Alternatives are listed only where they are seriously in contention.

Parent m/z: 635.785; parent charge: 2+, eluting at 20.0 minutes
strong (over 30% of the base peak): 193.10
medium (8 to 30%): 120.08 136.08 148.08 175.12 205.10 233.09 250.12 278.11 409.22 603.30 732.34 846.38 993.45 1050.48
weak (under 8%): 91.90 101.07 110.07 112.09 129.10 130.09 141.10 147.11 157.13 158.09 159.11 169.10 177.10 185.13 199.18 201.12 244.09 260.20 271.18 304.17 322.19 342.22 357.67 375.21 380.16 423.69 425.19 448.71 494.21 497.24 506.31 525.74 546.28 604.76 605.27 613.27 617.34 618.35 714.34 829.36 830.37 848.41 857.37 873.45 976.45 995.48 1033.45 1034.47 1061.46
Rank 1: (cam)-YGFNEGHSFR (very likely, 85%)
Modified residues: carbamidomethylation on the N-terminus; Elemental formula: C57H75N17O17; Calculated mass: 1269.5527 Da; Backbone bonds with an ion: 9 of 9; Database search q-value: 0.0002; Protein match: Large ribosomal subunit protein uL15m (MRPL15, Q9P015); Protein positions: 81-90; Measured neutral mass: 1269.555 Da
Annotated peaks: imm. H (110.07) | imm. R-NH3 (112.09) | imm. F (120.08) | imm. Y (136.08) | y(1)-NH3 (158.09) | y(1) (175.12) | int(GF-CO) (177.10) | a(1) (193.10) | int(GF) (205.10) | int(NE) (244.09) | a(2) (250.12) | b(2) (278.11) | y(2) (322.19) | y(6)-H2O²⁺ (357.67) | y(3) (409.22) | y(7)²⁺ (423.69) | b(3) (425.19) | y(8)²⁺ (497.24) | y(9)²⁺ (525.74) | y(4) (546.28) | y(5) (603.30) | y(6)-H2O (714.34) | y(6) (732.34) | y(7)-NH3 (829.36) | y(7) (846.38) | y(8) (993.45) | y(9)-NH3 (1033.45) | y(9) (1050.48)

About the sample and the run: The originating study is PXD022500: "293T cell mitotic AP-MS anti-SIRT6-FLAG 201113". Sampled organism(s): Homo sapiens. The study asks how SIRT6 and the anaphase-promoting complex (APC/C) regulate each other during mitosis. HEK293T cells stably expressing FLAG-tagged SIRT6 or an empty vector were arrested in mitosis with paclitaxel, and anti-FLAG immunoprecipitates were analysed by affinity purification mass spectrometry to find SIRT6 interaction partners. Proteins were cut into peptides with trypsin. Instrument used: Q Exactive HF. Fragmentation used: HCD.